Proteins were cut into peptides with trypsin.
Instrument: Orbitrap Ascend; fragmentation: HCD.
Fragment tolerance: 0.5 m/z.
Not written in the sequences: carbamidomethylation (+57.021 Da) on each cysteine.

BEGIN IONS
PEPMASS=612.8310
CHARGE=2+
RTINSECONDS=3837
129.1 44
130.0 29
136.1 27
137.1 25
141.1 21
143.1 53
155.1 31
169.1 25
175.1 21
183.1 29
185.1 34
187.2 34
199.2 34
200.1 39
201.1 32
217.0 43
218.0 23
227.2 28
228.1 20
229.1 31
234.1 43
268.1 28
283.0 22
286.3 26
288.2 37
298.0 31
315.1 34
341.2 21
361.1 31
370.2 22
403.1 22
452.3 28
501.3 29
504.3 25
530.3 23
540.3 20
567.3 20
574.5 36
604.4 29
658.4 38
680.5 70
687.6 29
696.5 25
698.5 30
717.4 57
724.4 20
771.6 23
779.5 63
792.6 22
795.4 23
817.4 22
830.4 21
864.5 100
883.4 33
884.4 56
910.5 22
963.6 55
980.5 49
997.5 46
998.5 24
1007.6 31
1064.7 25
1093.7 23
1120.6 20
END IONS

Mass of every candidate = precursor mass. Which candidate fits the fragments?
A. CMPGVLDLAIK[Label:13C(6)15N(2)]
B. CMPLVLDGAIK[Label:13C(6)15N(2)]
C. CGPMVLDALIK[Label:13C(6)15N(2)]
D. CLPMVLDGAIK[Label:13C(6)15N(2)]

C, peptide CGPMVLDALIK[Label:13C(6)15N(2)]. The matched b and y ions number 9 for A, 3 for B, 14 for C and 3 for D.

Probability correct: 99%
Explained peaks: 155.1 [y1 +K[Label:13C(6)15N(2)]], 268.1 [y2 +I], 452.3 [y4 +AL], 567.3 [y5 +D], 680.5 [y6 +L], 341.2 [y6^2], 779.5 [y7 +V], 910.5 [y8 +M], 1007.6 [y9 +P], 504.3 [y9^2], 1064.7 [y10 +G], 315.1 [b3 +CGP], 658.4 [b6 +MVL], 200.1 [b2-H2O]